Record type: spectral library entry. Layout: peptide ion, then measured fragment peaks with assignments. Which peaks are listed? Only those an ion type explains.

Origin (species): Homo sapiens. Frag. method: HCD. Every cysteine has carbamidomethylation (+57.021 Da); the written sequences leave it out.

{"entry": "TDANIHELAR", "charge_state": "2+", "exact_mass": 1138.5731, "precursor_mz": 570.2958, "Mz": [110.072, 175.120, 189.088, 217.083, 246.156, 288.121, 313.176, 359.241, 402.164, 426.740, 462.258, 487.254, 488.286, 515.250, 519.772, 561.290, 561.786, 625.345, 738.430, 852.470, 923.508], "relInt": [9, 23, 10, 38, 7, 10, 9, 14, 26, 10, 58, 10, 27, 12, 17, 16, 32, 100, 22, 19, 18], "assignment": ["Imm-H", "y_1", "a_2", "b_2", "y_2", "b_3", "y_5^2+", "y_3", "b_4", "y_7^2+", "y_8^2+", "a_5", "y_4", "b_5", "y_9^2+", "prec-H2O^2+", "prec-NH3^2+", "y_5", "y_6", "y_7", "y_8"]}
Assignment confidence: 99%

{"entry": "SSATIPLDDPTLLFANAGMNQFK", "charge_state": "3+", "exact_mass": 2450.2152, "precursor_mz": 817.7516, "Mz": [120.082, 129.103, 147.077, 147.114, 155.082, 157.062, 173.093, 175.072, 183.150, 186.088, 187.145, 211.145, 215.140, 228.099, 243.110, 246.110, 294.183, 326.173, 329.147, 347.158, 405.215, 422.241, 425.279, 432.247, 441.200, 442.236, 460.243, 536.286, 639.303, 667.329, 724.348, 795.386, 892.401, 909.429, 963.441, 980.467, 987.994, 996.506, 1110.512, 1127.537, 1193.612, 1240.622, 1551.808], "relInt": [30, 4, 5, 6, 4, 5, 5, 14, 17, 5, 5, 9, 4, 14, 6, 9, 16, 13, 100, 32, 4, 4, 5, 11, 53, 46, 13, 14, 8, 7, 40, 20, 6, 29, 5, 32, 4, 17, 6, 32, 4, 17, 13], "assignment": ["Imm-F", "y_1-H2O", "a_2", "y_1", "AT-H2O internal", "b_2-H2O", "AT internal", "b_2", "IP-CO internal", "AN internal", "TI-CO internal", "IP internal", "TI internal", "b_3-H2O", "NQ internal", "b_3", "y_2", "PLD internal", "b_4-H2O", "b_4", "y_3-NH3", "y_3", "TIPL internal", "a_5", "PLDD internal", "b_5-H2O", "b_5", "y_4", "PLDDPT internal", "y_5", "y_6", "y_7", "y_8-NH3", "y_8", "y_9-NH3", "y_9", "y_18-NH3^2+", "y_18^2+", "y_10-NH3", "y_10", "b_12-H2O", "y_11", "y_14"]}
Assignment confidence: 99%

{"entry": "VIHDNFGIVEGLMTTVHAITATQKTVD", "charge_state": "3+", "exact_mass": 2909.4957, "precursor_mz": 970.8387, "Mz": [101.072, 102.055, 104.053, 110.072, 120.081, 157.134, 173.129, 185.129, 185.165, 201.123, 213.160, 229.119, 253.092, 350.218, 462.257, 465.247, 579.289, 591.307, 592.816, 726.357, 783.378, 863.448, 879.446, 896.458, 900.125, 932.477, 959.491, 968.002, 976.528, 995.528, 1024.530, 1047.564, 1101.579, 1102.059, 1110.563, 1124.576, 1152.605, 1181.583, 1184.615, 1225.146, 1294.667, 1425.712], "relInt": [22, 17, 26, 100, 55, 12, 30, 17, 20, 27, 7, 11, 38, 45, 25, 23, 18, 12, 13, 28, 22, 18, 13, 33, 14, 17, 16, 23, 13, 19, 15, 14, 11, 11, 12, 12, 20, 18, 27, 7, 13, 7], "assignment": ["Imm-Q", "Imm-E", "Imm-M", "Imm-H", "Imm-F", "AI-CO internal", "TV-CO internal", "AI internal", "a_2", "TV internal", "b_2", "VE internal", "HD internal", "b_3", "y_4", "b_4", "b_5", "b_11^2+", "y_11^2+", "b_6", "b_7", "y_8", "b_8-NH3", "b_8", "y_25^3+", "b_17^2+", "y_9-NH3", "b_18^2+", "y_9", "b_9", "b_19^2+", "y_10", "b_21-H2O^2+", "b_21-NH3^2+", "b_21^2+", "b_10", "b_22-NH3^2+", "b_11", "y_11", "b_23^2+", "b_12", "b_13"]}
Assignment confidence: 99%